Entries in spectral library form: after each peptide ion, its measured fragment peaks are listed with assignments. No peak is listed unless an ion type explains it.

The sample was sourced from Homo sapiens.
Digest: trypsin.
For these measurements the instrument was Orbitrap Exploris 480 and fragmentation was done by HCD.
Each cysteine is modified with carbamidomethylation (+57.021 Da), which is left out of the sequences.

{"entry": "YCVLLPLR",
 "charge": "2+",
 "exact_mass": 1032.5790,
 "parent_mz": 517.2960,
 "msms": [[136.075,695,"immonium Y"],[175.118,261,"y1"],[324.098,822,"b2"],[385.254,306,"y3"],[498.334,321,"y4"],[611.418,999,"y5"],[710.485,887,"y6"]]}
Confidence: 99%